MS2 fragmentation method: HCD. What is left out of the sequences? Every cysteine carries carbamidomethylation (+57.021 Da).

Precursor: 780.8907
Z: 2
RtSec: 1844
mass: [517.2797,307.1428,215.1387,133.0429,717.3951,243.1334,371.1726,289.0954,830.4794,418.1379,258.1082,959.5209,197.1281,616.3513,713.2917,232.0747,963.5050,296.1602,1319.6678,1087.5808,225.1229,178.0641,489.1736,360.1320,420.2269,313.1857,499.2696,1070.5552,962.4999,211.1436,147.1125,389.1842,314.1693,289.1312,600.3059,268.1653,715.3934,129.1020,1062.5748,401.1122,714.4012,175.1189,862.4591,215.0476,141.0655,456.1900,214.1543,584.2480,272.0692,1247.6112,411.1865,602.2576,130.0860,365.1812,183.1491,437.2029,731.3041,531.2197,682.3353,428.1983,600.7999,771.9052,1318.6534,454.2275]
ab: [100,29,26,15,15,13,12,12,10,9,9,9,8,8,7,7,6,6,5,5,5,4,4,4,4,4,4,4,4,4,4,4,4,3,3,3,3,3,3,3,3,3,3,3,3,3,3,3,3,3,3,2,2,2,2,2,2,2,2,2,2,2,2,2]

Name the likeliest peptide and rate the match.
1. ELACQEITVPLCK | confident

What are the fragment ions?
y1-H2O 129.10, y1-NH3 130.09, immonium C(cam) 133.04, y1 147.11, internal PL-CO 183.15, internal VP 197.13, internal PL 211.14, a2 215.14, b2-H2O 225.12, internal AC 232.07, b2 243.13, internal QE 258.11, internal CQ 289.10, y2-H2O 289.13, b3-H2O 296.16, y2 307.14, b3 314.17, internal ACQ 360.13, internal PLC 371.17, internal CQE 418.14, y3 420.23, b4-H2O 456.19, internal ACQE 489.17, y4-H2O 499.27, y4 517.28, internal CQEI 531.22, b5-H2O 584.25, b5 602.26, y5 616.35, b6-H2O 713.29, y6 717.40, b6 731.30, y7 830.48, y8 959.52, y9-NH3 1070.56, y9 1087.58, y10 1247.61, y11 1318.65

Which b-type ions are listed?
b2, b3, b5 and b6.

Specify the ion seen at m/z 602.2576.
At m/z 602.2576: b5, corresponding to the first 5 residues (ELACQ), charge 1+.